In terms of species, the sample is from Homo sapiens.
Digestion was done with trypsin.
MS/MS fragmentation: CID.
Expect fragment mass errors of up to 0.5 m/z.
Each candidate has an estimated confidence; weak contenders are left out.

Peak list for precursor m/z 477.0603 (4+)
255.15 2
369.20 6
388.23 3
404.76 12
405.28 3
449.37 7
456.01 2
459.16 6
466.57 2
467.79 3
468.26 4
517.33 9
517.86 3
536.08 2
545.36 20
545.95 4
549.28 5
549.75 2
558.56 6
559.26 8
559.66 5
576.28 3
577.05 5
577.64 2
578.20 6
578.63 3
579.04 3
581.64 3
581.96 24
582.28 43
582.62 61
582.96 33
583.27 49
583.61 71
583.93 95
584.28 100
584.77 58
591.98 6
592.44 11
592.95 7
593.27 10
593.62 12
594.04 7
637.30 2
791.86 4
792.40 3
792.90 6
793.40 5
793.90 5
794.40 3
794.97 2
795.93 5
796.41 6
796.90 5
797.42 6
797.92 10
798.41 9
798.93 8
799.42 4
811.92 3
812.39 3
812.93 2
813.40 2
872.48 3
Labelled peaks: {"872.48": "y5", "404.76": "b2++ +[+304.2071]-K[+304.2071]A", "517.33": "b4++ +PQ", "545.36": "b7+++ +PAK[+304.2071]", "592.44": "b6-H2O++"}
Putative peptide: [+304.2071]-K[+304.2071]APQPAK[+304.2071]PR
Match confidence: probable
Elemental formula: C68[13C]21H152N18[15N]6O20; Theoretical neutral mass: 1904.2141 Da; Mass error: -1.1 ppm; Matched intensity: 7%; Organism: Homo sapiens; Observed mass: 1904.212 Da; Residues the ladder does not order: K1-A2, P3-Q4, P5-K7, P8-R9